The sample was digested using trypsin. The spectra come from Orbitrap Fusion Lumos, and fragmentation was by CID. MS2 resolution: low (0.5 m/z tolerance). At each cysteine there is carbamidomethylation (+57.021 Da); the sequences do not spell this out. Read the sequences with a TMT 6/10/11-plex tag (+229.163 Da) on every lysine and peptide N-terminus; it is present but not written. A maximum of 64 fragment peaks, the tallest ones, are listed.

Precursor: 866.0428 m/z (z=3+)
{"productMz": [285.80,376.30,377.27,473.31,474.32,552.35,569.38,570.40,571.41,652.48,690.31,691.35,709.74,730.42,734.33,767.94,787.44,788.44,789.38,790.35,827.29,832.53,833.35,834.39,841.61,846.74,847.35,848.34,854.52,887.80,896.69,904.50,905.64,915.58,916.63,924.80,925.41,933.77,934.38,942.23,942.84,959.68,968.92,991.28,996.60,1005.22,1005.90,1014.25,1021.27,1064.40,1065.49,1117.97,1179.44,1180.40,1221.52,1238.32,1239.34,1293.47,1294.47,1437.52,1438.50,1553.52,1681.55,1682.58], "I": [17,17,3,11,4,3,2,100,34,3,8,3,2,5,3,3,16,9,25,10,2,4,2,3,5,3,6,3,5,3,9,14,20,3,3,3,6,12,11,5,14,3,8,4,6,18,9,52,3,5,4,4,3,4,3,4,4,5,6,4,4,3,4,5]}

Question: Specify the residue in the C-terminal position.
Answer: K = lysine.

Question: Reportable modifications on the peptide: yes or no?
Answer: No modification to report.

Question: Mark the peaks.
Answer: 376.30 [y1] | 473.31 [y2] | 570.40 [y3] | 285.80 [y3 2+] | 730.42 [y4] | 787.44 [y5] | 915.58 [y6] | 652.48 [y10 2+] | 847.35 [y13 2+] | 690.31 [b4] | 789.38 [b5] | 1064.40 [b7] | 1179.44 [b8] | 1293.47 [b9] | 1437.52 [b11] | 1681.55 [b13] | 905.64 [b14 2+] | 933.77 [b15 2+] | 1014.25 [b16 2+] | 552.35 [y3-H2O] | 767.94 [b12-H2O 2+] | 896.69 [b14-H2O 2+] | 904.50 [y14 2+ or b6] | 377.27 [y1 isotope] | 474.32 [y2 isotope] | 571.41 [y3 isotope] | 691.35 [b4 isotope] | 788.44 [y5 isotope] | 790.35 [b5 isotope] | 1065.49 [b7 isotope] | 1682.58 [b13 isotope]

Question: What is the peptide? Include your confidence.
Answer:
1. CDGQVDCDNGSDEQGCPPK (confidence 99%)

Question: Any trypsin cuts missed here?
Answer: No missed sites.

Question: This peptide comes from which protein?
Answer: Low-density lipoprotein receptor (LDLR, P01130), residues 89 to 107.